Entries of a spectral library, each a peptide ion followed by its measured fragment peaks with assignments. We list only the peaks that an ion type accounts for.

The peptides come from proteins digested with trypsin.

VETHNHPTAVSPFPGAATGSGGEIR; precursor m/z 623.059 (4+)
#1 mz[120.0801] = 429 <immonium F>
#2 mz[226.1202] = 392 <int PGA>
#3 mz[297.1560] = 122 <int PGAA>
#4 mz[408.1949] = 55 <b7++>
#5 mz[531.2896] = 217 <y5+>
#6 mz[618.3216] = 304 <y6+>
#7 mz[675.3431] = 779 <y7+>
#8 mz[718.3300] = 233 <b6+>
#9 mz[758.3795] = 105 <y8-H2O+>
#10 mz[776.3905] = 609 <y8+>
#11 mz[829.4163] = 142 <y9-H2O+>
#12 mz[847.4299] = 286 <y9+>
#13 mz[857.4148] = 74 <b17++>
#14 mz[927.4455] = 67 <b19-H2O++>
#15 mz[957.4763] = 113 <y11-H2O+>
#16 mz[969.4568] = 118 <b9-H2O+>
#17 mz[975.4933] = 206 <y11+>
#18 mz[987.4689] = 187 <b9+>
#19 mz[1054.5299] = 285 <y12-H2O+>
#20 mz[1058.5397] = 102 <a10+>
#21 mz[1072.5424] = 197 <y12+>
#22 mz[1086.5355] = 181 <b10+>
#23 mz[1155.5544] = 1000 <b11-H2O+>
#24 mz[1173.5714] = 892 <b11+>
#25 mz[1252.6061] = 204 <b12-H2O+>
#26 mz[1270.6177] = 413 <b12+>
#27 mz[1389.6864] = 368 <a13+>
#28 mz[1417.6893] = 768 <b13+>
#29 mz[1571.7632] = 285 <b15+>
Confidence in the match: 0.99